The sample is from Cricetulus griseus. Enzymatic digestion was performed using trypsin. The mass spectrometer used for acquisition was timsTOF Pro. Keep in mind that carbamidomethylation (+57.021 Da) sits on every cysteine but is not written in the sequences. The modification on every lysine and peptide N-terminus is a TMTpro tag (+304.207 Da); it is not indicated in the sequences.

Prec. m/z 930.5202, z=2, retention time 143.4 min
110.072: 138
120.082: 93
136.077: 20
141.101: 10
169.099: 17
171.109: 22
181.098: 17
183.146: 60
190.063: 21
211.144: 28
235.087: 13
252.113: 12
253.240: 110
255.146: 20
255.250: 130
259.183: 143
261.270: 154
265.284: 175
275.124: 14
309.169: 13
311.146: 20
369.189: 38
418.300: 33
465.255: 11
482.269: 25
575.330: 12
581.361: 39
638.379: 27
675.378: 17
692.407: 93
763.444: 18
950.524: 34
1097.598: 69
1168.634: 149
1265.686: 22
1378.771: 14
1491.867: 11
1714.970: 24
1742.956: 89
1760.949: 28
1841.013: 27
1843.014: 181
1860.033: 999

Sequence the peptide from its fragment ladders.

The precursor ion (m/z 930.5202, charge 2+) has a neutral mass of 1859.026 Da.

y series, read from the C-terminus, starting from water plus a proton (19.018):
y2 255.146: +236.128 = possibly H + V
y3 369.189: +114.043 = N
y4 482.269: +113.080 = L/I
y6 692.407: +210.138 = possibly L/I + P
y7 763.444: +71.037 = A
Mass difference, last y ion to MH+: 1096.59 = a gap, not read here

From the N-terminus, the b series, with one proton (1.007) as its origin:
b1 418.300: +417.293 = L/I with the terminal +304.21
b2 581.361: +163.061 = Y
b3 638.379: +57.018 = G
b 950.524: +312.145 = a gap, not read here
b 1097.598: +147.074 = F
b 1168.634: +71.036 = A
b 1265.686: +97.052 = P
b 1378.771: +113.085 = L/I
b 1491.867: +113.096 = L/I
b 1742.956: +251.089 = possibly H + N
Last b ion to whole peptide (MH+, less water): 99.07 = V

From b 1742.956, y 255.146 and the neutral mass: 137.06 = H

These steps get as far as LYG(312.145 Da)FAPLLNHV, leaving the gaps open. Leu and Ile weigh the same, so both are written L.

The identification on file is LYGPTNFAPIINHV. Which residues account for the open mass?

312.145 = PTN (calculated 312.143)
The whole peptide comes to 1859.027 Da, against 1859.026 measured.

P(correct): 0.99
Annotation:
  110.072 H immonium
  120.082 F immonium
  136.077 Y immonium
  255.146 y2
  369.189 y3
  418.300 b1
  482.269 y4
  575.330 internal PIINH
  581.361 b2
  638.379 b3
  675.378 y6-NH3
  692.407 y6
  763.444 y7
  950.524 b6
  1097.598 b7
  1168.634 b8
  1265.686 b9
  1378.771 b10
  1491.867 b11
  1714.970 a13
  1742.956 b13
  1860.033 precursor